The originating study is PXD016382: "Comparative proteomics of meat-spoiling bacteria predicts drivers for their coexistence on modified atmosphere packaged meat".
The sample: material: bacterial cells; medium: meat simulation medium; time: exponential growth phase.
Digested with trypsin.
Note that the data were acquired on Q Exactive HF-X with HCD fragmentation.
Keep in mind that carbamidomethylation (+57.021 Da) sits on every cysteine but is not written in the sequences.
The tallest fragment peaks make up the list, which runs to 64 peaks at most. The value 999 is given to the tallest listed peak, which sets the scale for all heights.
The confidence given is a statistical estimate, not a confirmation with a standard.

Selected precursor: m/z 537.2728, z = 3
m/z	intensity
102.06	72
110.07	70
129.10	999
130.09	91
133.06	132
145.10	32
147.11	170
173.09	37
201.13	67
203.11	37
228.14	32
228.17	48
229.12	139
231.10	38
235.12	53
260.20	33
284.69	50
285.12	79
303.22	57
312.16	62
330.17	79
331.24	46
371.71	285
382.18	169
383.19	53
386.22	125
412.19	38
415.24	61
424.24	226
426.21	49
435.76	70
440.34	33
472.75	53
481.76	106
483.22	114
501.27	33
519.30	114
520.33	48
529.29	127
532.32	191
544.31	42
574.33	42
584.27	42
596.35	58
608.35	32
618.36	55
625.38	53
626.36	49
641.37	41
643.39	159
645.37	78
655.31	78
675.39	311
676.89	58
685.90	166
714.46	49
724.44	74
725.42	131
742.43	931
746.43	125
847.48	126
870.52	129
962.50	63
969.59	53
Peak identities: y2 at 285.12, y3 at 382.18, y4 at 483.22, y5 at 584.27, y6 at 655.31, b3 at 386.22, b5 at 596.35, E immonium at 102.06, H immonium at 110.07
Peptide candidates:
* TRQPLETEATTPHE (prob. 90%)
Mods: none; Elemental formula: C67H108N20O26; Error: +13.8 ppm; Explained intensity: 11%; Cleavages seen: 7 of 13; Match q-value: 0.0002